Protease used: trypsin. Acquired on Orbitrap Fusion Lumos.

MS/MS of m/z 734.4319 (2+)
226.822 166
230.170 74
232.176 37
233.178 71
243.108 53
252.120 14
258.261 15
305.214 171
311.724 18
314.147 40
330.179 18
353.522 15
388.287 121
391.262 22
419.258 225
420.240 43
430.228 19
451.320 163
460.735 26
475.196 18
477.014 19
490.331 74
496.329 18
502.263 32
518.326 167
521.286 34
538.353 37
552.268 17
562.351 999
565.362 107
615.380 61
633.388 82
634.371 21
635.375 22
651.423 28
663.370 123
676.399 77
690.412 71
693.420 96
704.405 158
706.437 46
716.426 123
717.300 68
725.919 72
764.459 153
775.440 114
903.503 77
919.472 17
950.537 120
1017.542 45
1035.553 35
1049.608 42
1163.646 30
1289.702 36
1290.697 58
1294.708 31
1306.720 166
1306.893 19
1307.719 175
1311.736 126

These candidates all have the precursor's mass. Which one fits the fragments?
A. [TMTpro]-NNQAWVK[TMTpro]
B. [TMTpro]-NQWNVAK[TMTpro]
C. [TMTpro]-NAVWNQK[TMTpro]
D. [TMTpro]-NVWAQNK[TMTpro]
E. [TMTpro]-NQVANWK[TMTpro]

D: [TMTpro]-NVWAQNK[TMTpro]. Matched b and y ions per candidate: 4 for A, 4 for B, 6 for C, 12 for D and 4 for E.

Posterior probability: 0.99
Assigned peaks: 305.214 = cleaved tag, 314.147 = internal AQN, 391.262 = a1, 419.258 = b1, 451.320 = y1, 490.331 = a2, 518.326 = b2, 565.362 = y2, 693.420 = y3, 704.405 = b3, 725.919 = prec-NH3^2, 764.459 = y4, 775.440 = b4, 903.503 = b5, 950.537 = y5, 1017.542 = b6, 1049.608 = y6